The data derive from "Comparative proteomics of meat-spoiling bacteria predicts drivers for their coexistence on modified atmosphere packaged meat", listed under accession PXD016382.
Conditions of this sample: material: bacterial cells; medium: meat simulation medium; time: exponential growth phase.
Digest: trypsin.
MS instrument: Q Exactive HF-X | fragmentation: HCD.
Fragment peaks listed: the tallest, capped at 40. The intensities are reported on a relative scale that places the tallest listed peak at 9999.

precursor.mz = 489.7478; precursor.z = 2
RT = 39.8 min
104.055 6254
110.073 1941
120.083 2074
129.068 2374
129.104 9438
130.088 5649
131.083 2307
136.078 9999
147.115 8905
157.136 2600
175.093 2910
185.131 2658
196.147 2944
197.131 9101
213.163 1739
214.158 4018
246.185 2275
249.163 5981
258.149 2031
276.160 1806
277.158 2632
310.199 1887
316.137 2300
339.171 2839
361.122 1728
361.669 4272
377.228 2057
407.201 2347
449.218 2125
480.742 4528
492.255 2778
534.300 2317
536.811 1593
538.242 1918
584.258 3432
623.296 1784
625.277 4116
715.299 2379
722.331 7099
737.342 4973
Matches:
  QINMDMVK 99%
Mods: none
Chemical formula: C40H71N11O13S2
Calculated mass: 977.4674 Da
Error: +13.9 ppm
Explained intensity: 43%
Organism: Carnobacterium divergens
Neutral mass: 977.481 Da
Termini: one end was not made by the enzyme
Order taken from the database: Q1-I2
Peak assignments:
- y_1 +K, 147.115
- y_2 +V, 246.185
- y_3 +M, 377.228
- y_4 +D, 492.255
- y_5 +M, 623.296
- y_6 +N, 737.342
- y_1-H2O, 129.104
- y_1-NH3, 130.088
- b_3-NH3, 339.171
- b_5-H2O, 584.258
- b_6-H2O, 715.299
- a_2, 214.158
- parent-H2O 2+, 480.742
- internal NMD, 361.122
- M immonium, 104.055